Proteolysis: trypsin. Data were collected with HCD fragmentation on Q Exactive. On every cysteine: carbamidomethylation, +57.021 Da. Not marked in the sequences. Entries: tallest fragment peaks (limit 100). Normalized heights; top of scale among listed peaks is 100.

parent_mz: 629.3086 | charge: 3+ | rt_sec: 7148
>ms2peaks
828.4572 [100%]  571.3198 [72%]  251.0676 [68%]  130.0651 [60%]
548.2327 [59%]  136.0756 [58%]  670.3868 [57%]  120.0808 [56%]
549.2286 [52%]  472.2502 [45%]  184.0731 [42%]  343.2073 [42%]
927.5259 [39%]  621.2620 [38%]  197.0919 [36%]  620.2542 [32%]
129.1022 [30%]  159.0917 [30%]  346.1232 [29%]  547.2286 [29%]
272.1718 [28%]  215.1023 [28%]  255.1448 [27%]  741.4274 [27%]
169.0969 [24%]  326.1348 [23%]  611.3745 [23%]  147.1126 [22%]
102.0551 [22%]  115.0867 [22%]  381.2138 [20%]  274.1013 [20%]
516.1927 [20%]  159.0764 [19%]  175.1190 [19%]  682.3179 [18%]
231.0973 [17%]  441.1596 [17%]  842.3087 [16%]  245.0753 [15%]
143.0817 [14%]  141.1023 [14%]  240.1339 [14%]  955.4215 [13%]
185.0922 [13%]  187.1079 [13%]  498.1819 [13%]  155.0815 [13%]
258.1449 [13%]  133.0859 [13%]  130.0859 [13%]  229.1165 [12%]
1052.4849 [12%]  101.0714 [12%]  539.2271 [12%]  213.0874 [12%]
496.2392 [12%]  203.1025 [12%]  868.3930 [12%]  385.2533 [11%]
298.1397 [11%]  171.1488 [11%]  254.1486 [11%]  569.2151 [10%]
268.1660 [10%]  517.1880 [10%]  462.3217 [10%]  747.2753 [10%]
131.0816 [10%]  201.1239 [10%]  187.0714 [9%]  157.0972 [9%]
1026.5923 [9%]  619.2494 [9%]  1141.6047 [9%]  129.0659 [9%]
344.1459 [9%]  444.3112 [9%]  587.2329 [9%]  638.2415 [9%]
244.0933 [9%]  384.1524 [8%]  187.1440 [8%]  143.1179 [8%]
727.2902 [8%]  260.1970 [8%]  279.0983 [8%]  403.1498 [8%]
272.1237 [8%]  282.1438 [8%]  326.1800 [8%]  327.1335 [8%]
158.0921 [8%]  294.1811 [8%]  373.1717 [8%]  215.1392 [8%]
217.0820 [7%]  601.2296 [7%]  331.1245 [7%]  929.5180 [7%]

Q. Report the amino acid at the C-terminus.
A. R = arginine.

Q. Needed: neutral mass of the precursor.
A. Take the m/z, subtract 1.00728, multiply what remains by 3, and you get 1884.904 Da.

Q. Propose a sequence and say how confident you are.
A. [Acetyl]-ATEDGASADVVSAVVEAPR
Match confidence: firm

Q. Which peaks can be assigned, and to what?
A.
102.0551,imm. E
158.0921,y1-NH3
175.1190,y1
187.1079,a2
197.0919,b2-H2O
215.1023,b2
240.1339,VSA-H2O internal
244.0933,DGA internal
255.1448,y2-NH3
258.1449,VSA internal
272.1718,y2
274.1013,SAD internal
298.1397,EAP internal
326.1348,b3-H2O
326.1800,y3-NH3
331.1245,DGAS internal
343.2073,y3
344.1459,b3
346.1232,TED internal
373.1717,SADV internal
441.1596,b4-H2O
472.2502,y4
498.1819,b5-H2O
516.1927,b5
569.2151,b6-H2O
571.3198,y5
587.2329,b6
670.3868,y6
727.2902,b8-H2O
741.4274,y7
828.4572,y8
842.3087,b9-H2O
927.5259,y9
1026.5923,y10

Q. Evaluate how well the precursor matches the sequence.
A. m/z (calc) = 629.3094; error = -1.3 ppm.

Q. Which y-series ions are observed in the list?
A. y1, y2, y3, y4, y5, y6, y7, y8, y9 and y10.

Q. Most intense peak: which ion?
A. mz=828.4572; ion=y8; description=the last 8 residues (SAVVEAPR), charge 1+